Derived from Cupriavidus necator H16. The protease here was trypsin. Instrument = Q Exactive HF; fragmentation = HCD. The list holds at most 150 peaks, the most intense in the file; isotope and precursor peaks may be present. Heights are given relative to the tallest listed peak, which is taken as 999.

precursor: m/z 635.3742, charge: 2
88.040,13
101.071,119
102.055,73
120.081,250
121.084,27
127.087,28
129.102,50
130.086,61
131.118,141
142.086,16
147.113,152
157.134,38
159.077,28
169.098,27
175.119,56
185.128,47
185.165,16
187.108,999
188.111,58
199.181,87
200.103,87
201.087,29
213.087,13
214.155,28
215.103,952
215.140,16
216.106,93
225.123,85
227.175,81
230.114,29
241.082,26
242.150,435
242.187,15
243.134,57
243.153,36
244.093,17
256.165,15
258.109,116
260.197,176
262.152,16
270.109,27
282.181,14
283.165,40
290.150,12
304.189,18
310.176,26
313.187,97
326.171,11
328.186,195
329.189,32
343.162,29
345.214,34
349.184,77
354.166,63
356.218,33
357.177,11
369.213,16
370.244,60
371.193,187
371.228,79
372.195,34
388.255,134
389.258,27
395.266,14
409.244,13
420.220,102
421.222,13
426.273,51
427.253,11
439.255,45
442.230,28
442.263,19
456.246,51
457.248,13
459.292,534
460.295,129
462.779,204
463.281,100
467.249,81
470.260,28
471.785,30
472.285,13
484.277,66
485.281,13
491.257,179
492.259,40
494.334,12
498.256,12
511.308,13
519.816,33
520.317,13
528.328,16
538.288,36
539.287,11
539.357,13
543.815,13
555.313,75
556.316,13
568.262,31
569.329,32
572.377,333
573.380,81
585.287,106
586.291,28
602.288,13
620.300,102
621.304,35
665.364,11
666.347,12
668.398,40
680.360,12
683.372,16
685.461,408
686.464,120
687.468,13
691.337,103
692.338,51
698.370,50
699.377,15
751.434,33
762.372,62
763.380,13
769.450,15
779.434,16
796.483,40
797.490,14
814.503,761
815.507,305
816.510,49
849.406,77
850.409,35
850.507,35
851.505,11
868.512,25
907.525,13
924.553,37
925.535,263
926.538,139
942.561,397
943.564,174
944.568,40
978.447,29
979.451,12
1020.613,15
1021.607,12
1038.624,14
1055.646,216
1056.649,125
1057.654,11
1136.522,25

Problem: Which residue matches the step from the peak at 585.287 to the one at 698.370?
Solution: Measured gap 113.083 versus residue mass 113.084: a match to leucine or isoleucine (L/I).

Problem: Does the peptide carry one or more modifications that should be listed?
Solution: No modification to report.

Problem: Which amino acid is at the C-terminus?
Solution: Lysine, i.e. K.

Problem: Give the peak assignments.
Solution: y1 +K at 147.113; y2 +I at 260.197; y3 +Q at 388.255; y4 +A at 459.292; y5 +I at 572.377; y6 +L at 685.461; y7 +E at 814.503; y8 +Q at 942.561; y8^2 at 471.785; y9 +L at 1055.646; y9^2 at 528.328; b2 +DV at 215.103; b3 +L at 328.186; b4 +Q at 456.246; b5 +E at 585.287; b6 +L at 698.370; y1-H2O at 129.102; y1-NH3 at 130.086; y2-H2O at 242.187; y3-H2O at 370.244; y3-NH3 at 371.228; y4-NH3 at 442.263; y8-H2O at 924.553; y8-NH3 at 925.535; y8-H2O^2 at 462.779; y9-NH3 at 1038.624; y9-NH3^2 at 519.816; b3-H2O at 310.176; b5-NH3 at 568.262; b6-H2O at 680.360; a1 at 88.040; a2 at 187.108; int(IA-CO) at 157.134; int(IA) at 185.128; int(LI-CO) at 199.181; int(AQ) at 200.103; int(LQ-CO) at 214.155; int(EL-CO) at 215.140; int(EL-H2O) at 225.123; int(LI) at 227.175; int(QE-CO) at 230.114; int(LQ) at 242.150; int(EL) at 243.134; int(QE) at 258.109; int(IAQ) at 313.187; int(ELI) at 356.218; int(LQE) at 371.193; int(LIAQ) at 426.273; int(ELIA) at 427.253; int(VLQE) at 470.260; int(LQEL) at 484.277; imm. Q at 101.071; imm. E at 102.055; a2 M+1 at 188.111; b2 M+1 at 216.106; int(LQ) M+1 at 243.153; b3 M+1 at 329.189; int(LQE) M+1 at 372.195; y3 M+1 at 389.258; b4 M+1 at 457.248; y4 M+1 at 460.295; y8-H2O^2 M+1 at 463.281; y8^2 M+1 at 472.285; int(LQEL) M+1 at 485.281; y9-NH3^2 M+1 at 520.317; y5 M+1 at 573.380; b5 M+1 at 586.291; y6 M+1 at 686.464; y6 M+2 at 687.468; b6 M+1 at 699.377; y7 M+1 at 815.507; y7 M+2 at 816.510; y8-NH3 M+1 at 926.538; y8 M+1 at 943.564; y8 M+2 at 944.568; y9 M+1 at 1056.649; y9 M+2 at 1057.654

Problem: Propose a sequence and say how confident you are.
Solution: DVLQELIAQIK (confidence 99%)

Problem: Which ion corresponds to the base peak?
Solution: m/z 187.108 is a2: the first 2 residues (DV), charge 1+, minus CO.

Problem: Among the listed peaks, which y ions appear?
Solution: y1, y2, y3, y4, y5, y6, y7, y8 and y9.